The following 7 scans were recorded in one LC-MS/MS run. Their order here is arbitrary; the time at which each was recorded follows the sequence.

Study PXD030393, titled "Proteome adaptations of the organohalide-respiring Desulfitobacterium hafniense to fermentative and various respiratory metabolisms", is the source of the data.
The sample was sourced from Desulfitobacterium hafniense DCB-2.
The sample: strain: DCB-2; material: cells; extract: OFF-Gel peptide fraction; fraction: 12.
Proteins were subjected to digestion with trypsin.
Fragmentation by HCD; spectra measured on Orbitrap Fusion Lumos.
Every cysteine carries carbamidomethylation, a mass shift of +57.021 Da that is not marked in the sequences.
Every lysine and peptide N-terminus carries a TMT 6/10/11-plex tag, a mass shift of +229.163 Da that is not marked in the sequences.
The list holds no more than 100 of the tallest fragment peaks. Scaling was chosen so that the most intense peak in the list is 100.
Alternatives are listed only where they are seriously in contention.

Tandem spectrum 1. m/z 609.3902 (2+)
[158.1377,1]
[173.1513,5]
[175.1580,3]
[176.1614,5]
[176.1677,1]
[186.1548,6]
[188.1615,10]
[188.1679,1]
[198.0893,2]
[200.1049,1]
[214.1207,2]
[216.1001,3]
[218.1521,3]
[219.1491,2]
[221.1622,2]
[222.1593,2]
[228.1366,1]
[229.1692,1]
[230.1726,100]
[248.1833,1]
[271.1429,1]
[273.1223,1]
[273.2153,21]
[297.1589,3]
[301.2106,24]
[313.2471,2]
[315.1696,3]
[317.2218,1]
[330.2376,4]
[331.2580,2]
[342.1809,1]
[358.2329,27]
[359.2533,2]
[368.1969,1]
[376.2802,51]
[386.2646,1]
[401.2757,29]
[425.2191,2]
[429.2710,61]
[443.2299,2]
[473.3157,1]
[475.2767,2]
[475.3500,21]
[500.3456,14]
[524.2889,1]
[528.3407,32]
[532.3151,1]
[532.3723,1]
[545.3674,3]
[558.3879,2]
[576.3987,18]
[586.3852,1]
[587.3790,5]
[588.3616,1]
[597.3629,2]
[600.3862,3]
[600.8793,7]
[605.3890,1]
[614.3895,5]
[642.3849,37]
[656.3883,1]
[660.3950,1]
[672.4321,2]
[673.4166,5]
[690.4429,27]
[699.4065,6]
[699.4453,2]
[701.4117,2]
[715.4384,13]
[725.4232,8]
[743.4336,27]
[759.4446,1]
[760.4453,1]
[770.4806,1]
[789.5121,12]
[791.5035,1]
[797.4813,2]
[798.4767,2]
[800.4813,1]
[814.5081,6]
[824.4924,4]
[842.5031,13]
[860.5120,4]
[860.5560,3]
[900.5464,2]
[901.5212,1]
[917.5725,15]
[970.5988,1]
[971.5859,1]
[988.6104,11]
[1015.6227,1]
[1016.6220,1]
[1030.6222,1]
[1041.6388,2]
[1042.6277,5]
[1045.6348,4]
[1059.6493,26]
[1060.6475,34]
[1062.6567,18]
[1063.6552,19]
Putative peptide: AGAVNTVK 99%
Annotation: 198.09 -> int. NT-H2O | 214.12 -> int. VN | 216.10 -> int. NT | 228.14 -> int. GAV | 230.17 -> cleaved tag | 273.22 -> a1 | 297.16 -> int. VNT-H2O | 301.21 -> b1 | 315.17 -> int. VNT | 330.24 -> a2 | 342.18 -> int. GAVN | 358.23 -> b2 | 359.25 -> y1-NH3 | 376.28 -> y1 | 401.28 -> a3 | 429.27 -> b3 | 475.35 -> y2 | 500.35 -> a4 | 528.34 -> b4 | 558.39 -> y3-H2O | 576.40 -> y3 | 600.39 -> p-H2O 2+ | 600.88 -> p-NH3 2+ | 614.39 -> a5 | 642.38 -> b5 | 672.43 -> y4-H2O | 673.42 -> y4-NH3 | 690.44 -> y4 | 715.44 -> a6 | 725.42 -> b6-H2O | 743.43 -> b6 | 789.51 -> y5 | 814.51 -> a7 | 824.49 -> b7-H2O | 842.50 -> b7 | 860.56 -> y6 | 900.55 -> y7-NH3 | 917.57 -> y7
RT: 59.3 min

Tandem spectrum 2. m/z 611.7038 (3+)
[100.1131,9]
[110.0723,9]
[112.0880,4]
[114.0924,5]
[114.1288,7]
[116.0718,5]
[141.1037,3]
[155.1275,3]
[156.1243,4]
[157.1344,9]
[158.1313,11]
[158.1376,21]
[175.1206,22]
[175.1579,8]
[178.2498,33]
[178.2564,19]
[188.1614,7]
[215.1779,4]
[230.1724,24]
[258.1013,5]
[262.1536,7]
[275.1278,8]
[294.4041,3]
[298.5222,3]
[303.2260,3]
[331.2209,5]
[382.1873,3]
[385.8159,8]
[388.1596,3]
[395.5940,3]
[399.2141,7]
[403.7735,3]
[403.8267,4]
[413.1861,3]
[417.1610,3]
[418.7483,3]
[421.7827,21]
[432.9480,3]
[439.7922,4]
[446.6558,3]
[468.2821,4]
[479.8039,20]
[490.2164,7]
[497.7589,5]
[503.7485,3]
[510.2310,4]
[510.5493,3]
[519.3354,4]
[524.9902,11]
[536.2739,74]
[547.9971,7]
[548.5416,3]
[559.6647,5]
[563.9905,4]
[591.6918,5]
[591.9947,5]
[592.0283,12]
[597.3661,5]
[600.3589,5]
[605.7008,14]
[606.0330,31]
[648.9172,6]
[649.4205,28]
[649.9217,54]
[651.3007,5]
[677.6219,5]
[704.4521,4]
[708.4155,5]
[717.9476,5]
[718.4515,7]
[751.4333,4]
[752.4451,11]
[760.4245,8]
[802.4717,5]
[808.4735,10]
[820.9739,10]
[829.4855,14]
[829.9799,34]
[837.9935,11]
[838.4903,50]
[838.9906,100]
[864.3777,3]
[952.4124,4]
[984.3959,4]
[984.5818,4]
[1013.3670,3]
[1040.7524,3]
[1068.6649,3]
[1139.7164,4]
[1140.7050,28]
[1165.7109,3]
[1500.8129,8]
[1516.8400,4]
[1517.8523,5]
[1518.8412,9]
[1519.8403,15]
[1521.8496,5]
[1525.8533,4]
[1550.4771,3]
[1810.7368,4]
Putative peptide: THKKDHHSR 99%
Annotation: 110.07 -> imm(H) | 112.09 -> imm(R-NH3) | 175.12 -> y1 | 230.17 -> cleaved tag | 262.15 -> y2 | 303.23 -> a1 | 331.22 -> b1 | 382.19 -> y3-NH3 | 399.21 -> y3 | 468.28 -> b2 | 536.27 -> y4 | 605.70 -> p-H2O 3+ | 606.03 -> p-NH3 3+ | 649.42 -> b5 2+ | 651.30 -> y5 | 717.95 -> b6 2+ | 718.45 -> b6 2+ 13C
RT: 31.1 min

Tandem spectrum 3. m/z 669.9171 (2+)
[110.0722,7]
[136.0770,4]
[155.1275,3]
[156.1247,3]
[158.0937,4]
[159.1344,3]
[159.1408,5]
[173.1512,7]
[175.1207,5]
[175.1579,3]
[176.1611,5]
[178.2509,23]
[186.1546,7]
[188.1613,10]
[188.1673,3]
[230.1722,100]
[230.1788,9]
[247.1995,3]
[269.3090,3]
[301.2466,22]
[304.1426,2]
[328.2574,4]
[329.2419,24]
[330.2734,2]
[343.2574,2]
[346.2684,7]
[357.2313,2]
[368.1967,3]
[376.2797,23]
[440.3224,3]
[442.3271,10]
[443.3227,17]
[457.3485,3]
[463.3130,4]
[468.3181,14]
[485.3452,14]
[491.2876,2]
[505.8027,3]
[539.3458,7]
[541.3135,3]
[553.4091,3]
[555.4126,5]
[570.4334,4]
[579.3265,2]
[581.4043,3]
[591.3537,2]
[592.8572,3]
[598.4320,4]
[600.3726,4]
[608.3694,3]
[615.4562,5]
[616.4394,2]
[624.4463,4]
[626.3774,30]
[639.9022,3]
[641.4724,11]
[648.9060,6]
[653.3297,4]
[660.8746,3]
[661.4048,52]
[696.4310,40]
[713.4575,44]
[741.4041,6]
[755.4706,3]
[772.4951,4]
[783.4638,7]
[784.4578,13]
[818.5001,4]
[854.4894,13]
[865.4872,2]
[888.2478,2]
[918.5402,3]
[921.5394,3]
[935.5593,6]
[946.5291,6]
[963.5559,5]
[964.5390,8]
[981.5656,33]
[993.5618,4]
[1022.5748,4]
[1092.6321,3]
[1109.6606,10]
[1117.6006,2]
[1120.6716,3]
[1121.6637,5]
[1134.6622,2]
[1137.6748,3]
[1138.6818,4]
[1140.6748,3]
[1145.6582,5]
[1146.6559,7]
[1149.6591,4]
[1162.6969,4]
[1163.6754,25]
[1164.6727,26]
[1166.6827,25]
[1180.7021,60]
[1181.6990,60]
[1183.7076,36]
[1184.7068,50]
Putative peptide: VRLDSYK 99%
Annotation: 136.08 -> imm(Y) | 230.17 -> cleaved tag | 301.25 -> a1 | 329.24 -> b1 | 357.23 -> b4 2+ | 376.28 -> y1 | 457.35 -> a2 | 468.32 -> b2-NH3 | 485.35 -> b2 | 505.80 -> y6 2+ | 539.35 -> y2 | 570.43 -> a3 | 581.40 -> b3-NH3 | 598.43 -> b3 | 608.37 -> y3-H2O | 626.38 -> y3 | 661.40 -> p-NH3 2+ | 696.43 -> b4-NH3 | 713.46 -> b4 | 741.40 -> y4 | 783.46 -> b5-NH3 | 854.49 -> y5 | 935.56 -> a6 | 946.53 -> b6-NH3 | 963.56 -> b6 | 993.56 -> y6-NH3
RT: 67.1 min

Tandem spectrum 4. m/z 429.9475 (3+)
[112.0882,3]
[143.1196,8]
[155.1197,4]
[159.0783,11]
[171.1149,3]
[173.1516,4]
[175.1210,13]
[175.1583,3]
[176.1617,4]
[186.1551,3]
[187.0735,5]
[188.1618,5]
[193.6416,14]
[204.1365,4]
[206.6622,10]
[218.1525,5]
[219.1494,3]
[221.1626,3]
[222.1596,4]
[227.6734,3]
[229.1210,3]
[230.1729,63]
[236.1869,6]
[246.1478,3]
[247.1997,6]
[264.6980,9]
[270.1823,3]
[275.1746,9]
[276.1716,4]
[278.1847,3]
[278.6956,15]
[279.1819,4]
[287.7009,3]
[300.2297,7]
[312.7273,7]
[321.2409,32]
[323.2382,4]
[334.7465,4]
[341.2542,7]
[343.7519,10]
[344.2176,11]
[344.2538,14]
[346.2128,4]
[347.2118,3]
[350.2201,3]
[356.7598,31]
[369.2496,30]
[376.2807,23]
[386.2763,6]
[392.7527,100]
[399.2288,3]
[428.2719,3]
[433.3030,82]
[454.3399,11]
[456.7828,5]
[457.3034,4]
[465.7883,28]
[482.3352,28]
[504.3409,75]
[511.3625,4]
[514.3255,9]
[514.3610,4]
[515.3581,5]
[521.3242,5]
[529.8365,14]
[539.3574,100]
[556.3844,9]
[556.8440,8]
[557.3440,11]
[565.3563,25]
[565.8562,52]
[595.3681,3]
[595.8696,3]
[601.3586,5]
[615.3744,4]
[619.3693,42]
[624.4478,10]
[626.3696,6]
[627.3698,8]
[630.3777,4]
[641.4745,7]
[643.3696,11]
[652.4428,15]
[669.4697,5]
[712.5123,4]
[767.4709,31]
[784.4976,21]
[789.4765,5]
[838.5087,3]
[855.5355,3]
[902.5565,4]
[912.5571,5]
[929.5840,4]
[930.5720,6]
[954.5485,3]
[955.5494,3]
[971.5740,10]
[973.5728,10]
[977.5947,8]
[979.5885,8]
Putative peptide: RLGIDAGK 99%
Annotation: 112.09 -> imm(R-NH3) | 143.12 -> int. LG-CO | 159.08 -> int. DA-CO | 171.11 -> int. LG | 187.07 -> int. DA | 193.64 -> b1 2+ | 229.12 -> int. ID | 230.17 -> cleaved tag | 270.18 -> b3-NH3 2+ | 278.70 -> b3 2+ | 376.28 -> y1 | 386.28 -> b1 | 392.75 -> b5 2+ | 399.23 -> int. LGID | 428.27 -> b6 2+ | 433.30 -> y2 | 456.78 -> b7 2+ | 482.34 -> b2-NH3 | 504.34 -> y3 | 539.36 -> b3-NH3 | 556.38 -> b3 | 601.36 -> y4-H2O | 619.37 -> y4 | 641.47 -> a4 | 652.44 -> b4-NH3 | 669.47 -> b4 | 767.47 -> b5-NH3 | 784.50 -> b5 | 789.48 -> y6 | 838.51 -> b6-NH3 | 855.54 -> b6 | 902.56 -> y7 | 912.56 -> b7
RT: 62.8 min

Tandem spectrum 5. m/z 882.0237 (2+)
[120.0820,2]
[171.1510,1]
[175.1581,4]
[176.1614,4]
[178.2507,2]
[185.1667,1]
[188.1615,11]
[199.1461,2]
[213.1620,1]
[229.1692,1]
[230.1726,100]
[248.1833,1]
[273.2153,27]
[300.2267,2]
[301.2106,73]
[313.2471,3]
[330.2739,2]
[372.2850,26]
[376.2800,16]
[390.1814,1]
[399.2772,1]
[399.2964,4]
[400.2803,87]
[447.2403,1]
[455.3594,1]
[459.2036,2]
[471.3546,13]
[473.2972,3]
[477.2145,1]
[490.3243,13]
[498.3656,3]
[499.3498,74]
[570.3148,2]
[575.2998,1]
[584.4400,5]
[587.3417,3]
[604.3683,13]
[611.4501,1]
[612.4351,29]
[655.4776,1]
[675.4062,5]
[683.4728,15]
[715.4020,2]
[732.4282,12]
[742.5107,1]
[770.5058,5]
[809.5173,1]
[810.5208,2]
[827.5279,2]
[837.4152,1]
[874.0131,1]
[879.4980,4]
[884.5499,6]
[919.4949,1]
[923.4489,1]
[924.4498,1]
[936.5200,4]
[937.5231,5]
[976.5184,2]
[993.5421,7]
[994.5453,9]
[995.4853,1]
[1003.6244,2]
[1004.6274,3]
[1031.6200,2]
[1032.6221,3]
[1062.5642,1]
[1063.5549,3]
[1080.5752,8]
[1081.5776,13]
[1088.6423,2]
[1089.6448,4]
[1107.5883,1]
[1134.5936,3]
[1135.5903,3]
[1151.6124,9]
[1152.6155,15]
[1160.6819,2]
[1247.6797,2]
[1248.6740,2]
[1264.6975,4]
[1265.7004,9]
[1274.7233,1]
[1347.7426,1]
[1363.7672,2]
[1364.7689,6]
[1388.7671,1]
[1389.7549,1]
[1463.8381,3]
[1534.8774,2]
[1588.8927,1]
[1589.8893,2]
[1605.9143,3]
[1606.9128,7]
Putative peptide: AVVIASGGFGANNK 99%
Annotation: 120.08 -> imm(F) | 171.15 -> int. VV-CO | 185.17 -> int. VI-CO | 199.15 -> int. VV | 213.16 -> int. VI | 230.17 -> cleaved tag | 273.22 -> a1 | 301.21 -> b1 | 372.29 -> a2 | 376.28 -> y1 | 390.18 -> int. FGAN | 400.28 -> b2 | 471.35 -> a3 | 473.30 -> y2-NH3 | 490.32 -> y2 | 499.35 -> b3 | 584.44 -> a4 | 587.34 -> y3-NH3 | 604.37 -> y3 | 612.44 -> b4 | 655.48 -> a5 | 675.41 -> y4 | 683.47 -> b5 | 715.40 -> y5-NH3 | 732.43 -> y5 | 742.51 -> a6 | 770.51 -> b6 | 809.52 -> b7-H2O | 827.53 -> b7 | 879.50 -> y6 | 884.55 -> b8 | 919.49 -> y7-NH3 | 936.52 -> y7 | 937.52 -> y7 13C | 976.52 -> y8-NH3 | 993.54 -> y8 | 994.55 -> y8 13C | 1003.62 -> a9 | 1031.62 -> b9 | 1062.56 -> y9-H2O | 1063.55 -> y9-NH3 | 1080.58 -> y9 | 1088.64 -> b10 | 1134.59 -> y10-NH3 | 1135.59 -> y10-NH3 13C | 1151.61 -> y10 | 1247.68 -> y11-NH3 | 1248.67 -> y11-NH3 13C | 1264.70 -> y11 | 1363.77 -> y12
RT: 84.2 min

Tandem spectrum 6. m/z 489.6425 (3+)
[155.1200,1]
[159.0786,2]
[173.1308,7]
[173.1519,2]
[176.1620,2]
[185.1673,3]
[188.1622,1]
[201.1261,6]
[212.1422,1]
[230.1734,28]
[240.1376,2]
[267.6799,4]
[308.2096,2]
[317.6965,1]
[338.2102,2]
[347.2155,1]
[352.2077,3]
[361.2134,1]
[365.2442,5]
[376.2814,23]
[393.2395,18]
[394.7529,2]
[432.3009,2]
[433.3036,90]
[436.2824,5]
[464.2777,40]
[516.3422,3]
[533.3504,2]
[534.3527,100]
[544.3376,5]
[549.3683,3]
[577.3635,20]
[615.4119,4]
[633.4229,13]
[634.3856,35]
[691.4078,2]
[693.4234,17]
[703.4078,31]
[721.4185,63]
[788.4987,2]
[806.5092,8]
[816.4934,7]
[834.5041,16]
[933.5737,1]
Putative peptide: YALGSLVTGK 99%
Annotation: 159.08 -> int. TG | 173.13 -> int. SL-CO | 201.13 -> int. SL | 230.17 -> cleaved tag | 267.68 -> y3 2+ | 308.21 -> y4-H2O 2+ | 365.24 -> a1 | 376.28 -> y1 | 393.24 -> b1 | 433.30 -> y2 | 436.28 -> a2 | 464.28 -> b2 | 516.34 -> y3-H2O | 534.35 -> y3 | 549.37 -> a3 | 577.36 -> b3 | 615.41 -> y4-H2O | 633.42 -> y4 | 634.39 -> b4 | 693.42 -> a5 | 703.41 -> b5-H2O | 721.42 -> b5 | 806.51 -> a6 | 816.49 -> b6-H2O | 834.50 -> b6 | 933.57 -> b7
RT: 93.8 min

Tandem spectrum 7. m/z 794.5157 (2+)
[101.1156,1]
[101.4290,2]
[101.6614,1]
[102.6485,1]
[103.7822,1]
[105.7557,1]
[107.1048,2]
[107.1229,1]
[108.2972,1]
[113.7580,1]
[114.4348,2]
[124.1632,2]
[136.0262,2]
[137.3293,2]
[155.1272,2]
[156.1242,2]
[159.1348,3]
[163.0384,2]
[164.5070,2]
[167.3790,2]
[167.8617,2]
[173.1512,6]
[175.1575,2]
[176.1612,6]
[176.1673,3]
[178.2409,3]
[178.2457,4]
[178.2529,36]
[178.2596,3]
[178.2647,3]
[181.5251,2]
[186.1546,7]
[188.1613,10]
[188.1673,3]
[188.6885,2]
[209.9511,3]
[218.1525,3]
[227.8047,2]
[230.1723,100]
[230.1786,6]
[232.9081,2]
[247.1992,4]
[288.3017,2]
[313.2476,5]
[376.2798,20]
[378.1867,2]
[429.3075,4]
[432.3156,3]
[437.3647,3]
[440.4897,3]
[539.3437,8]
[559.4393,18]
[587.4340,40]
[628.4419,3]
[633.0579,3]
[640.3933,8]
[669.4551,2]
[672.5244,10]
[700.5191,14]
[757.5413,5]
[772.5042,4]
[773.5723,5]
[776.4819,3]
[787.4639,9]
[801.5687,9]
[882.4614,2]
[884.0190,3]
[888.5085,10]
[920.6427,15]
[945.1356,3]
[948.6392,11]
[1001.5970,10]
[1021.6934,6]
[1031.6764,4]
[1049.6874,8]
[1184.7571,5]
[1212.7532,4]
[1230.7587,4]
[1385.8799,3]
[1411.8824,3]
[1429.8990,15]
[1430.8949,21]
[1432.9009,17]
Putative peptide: KLTFTYK 99%
Annotation: 230.17 -> cleaved tag | 376.28 -> y1 | 539.34 -> y2 | 559.44 -> a1 | 587.43 -> b1 | 640.39 -> y3 | 672.52 -> a2 | 700.52 -> b2 | 773.57 -> a3 | 787.46 -> y4 | 801.57 -> b3 | 888.51 -> y5 | 920.64 -> a4 | 948.64 -> b4 | 1001.60 -> y6 | 1021.69 -> a5 | 1031.68 -> b5-H2O | 1049.69 -> b5 | 1184.76 -> a6 | 1212.75 -> b6
RT: 79.6 min